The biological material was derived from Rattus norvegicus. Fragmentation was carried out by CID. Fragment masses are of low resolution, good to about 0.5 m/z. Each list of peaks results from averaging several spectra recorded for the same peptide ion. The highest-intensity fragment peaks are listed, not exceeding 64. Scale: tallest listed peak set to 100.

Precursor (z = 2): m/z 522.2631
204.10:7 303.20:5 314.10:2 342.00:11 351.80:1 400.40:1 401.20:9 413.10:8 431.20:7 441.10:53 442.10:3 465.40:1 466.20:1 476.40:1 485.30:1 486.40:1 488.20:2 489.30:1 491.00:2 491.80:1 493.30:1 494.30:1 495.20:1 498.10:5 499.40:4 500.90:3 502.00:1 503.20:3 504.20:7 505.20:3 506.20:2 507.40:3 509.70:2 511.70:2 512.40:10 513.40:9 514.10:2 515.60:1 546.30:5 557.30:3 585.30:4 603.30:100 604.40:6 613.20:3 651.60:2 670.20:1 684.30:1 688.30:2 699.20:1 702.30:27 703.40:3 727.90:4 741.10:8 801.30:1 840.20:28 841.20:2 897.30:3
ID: C[Pyro-carbamidomethyl]VVVGDGAVGK
Estimated probability: 99%
Modified residues: cyclised carbamidomethylation on C1; Calculated mass: 1042.5117 Da; Bond coverage: 8 of 10; Order not shown by the fragments: C1-V2, G7-A8
Fragment annotation:
204.10 7 y2
303.20 5 y3
314.10 2 none
342.00 11 b3
351.80 1 none
400.40 1 none
401.20 9 y9^2+
413.10 8 none
431.20 7 y5
441.10 53 b4
442.10 3 b4 13C
465.40 1 none
466.20 1 none
476.40 1 none
485.30 1 none
486.40 1 none
488.20 2 none
489.30 1 none
491.00 2 none
491.80 1 none
493.30 1 none
494.30 1 none
495.20 1 none
498.10 5 b5
499.40 4 none
500.90 3 none
502.00 1 none
503.20 3 none
504.20 7 none
505.20 3 none
506.20 2 none
507.40 3 none
509.70 2 none
511.70 2 none
512.40 10 none
513.40 9 none
514.10 2 none
515.60 1 none
546.30 5 y6
557.30 3 none
585.30 4 none
603.30 100 y7
604.40 6 y7 13C
613.20 3 b6
651.60 2 none
670.20 1 none
684.30 1 none
688.30 2 none
699.20 1 none
702.30 27 y8
703.40 3 y8 13C
727.90 4 none
741.10 8 b8
801.30 1 none
840.20 28 b9
841.20 2 b9 13C
897.30 3 b10